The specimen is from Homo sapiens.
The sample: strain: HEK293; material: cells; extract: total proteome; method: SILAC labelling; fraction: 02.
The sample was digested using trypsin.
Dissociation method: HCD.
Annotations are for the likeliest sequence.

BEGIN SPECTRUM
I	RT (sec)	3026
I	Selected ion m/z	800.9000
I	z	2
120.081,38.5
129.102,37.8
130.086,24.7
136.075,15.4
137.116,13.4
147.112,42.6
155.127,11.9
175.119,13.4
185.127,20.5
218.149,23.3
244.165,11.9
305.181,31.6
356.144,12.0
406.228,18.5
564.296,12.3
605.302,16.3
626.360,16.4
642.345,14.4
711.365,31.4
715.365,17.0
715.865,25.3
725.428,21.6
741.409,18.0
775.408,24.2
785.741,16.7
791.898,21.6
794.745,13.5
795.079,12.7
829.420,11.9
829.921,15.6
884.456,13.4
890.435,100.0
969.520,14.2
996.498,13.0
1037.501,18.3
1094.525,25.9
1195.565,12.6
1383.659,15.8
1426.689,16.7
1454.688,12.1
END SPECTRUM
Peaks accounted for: 147.11 (y1 +K), 218.15 (y2 +A), 305.18 (y3 +S), 406.23 (y4 +T), 564.30 (y6 +GT), 711.37 (y7 +F), 996.50 (y10 +GLD), 605.30 (b5), 775.41 (b7 +GL), 890.44 (b8 +D), 1037.50 (b9 +F), 1094.53 (b10 +G), 1195.57 (b11 +T), 1383.66 (b13 +TS), 1454.69 (b14 +A), 129.10 (y1-H2O), 130.09 (y1-NH3), 1426.69 (a14), 791.90 (parent-H2O^2), 120.08 (imm(F))
Candidate: SRDVFGLDFGTTSAK - confident
Modified residues: none
Theoretical neutral mass: 1599.7893 Da
Mass error: -2.4 ppm
Share of listed intensity explained: 63%
Protein match: Leucine-zipper-like transcriptional regulator 1 (LZTR1, Q8N653)
Protein positions: 361-375
Organism: Homo sapiens
Observed mass: 1599.785 Da
Stretches of unproven order: S1-F5, G6-L7